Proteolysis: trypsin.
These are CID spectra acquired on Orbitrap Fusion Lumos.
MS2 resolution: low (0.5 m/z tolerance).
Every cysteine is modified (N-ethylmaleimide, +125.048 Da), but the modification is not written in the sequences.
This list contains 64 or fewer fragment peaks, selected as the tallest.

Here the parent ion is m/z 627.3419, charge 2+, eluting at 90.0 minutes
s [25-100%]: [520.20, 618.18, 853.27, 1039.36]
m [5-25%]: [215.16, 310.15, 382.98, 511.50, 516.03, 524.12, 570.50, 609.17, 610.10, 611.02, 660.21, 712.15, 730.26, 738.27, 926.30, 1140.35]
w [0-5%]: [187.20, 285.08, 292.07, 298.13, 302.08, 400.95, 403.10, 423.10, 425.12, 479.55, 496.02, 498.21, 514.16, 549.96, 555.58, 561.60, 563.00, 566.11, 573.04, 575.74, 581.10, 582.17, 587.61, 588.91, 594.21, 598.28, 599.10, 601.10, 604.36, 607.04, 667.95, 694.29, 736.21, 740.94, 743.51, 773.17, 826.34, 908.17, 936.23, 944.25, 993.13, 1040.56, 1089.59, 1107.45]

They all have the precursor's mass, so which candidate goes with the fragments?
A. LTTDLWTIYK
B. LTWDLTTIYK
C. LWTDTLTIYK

The answer is B.

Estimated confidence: 99%
Peak identities:
215.16 → b2
310.15 → y2
382.98 → b3-H2O
423.10 → y3
498.21 → b4-H2O
516.03 → b4
520.20 → y8^2+
524.12 → y4
570.50 → y9^2+
618.18 → precursor-H2O^2+
712.15 → b6-H2O
730.26 → b6
738.27 → y6
853.27 → y7
926.30 → b8-H2O
944.25 → b8
1039.36 → y8
1040.56 → y8 13C
1107.45 → b9
1140.35 → y9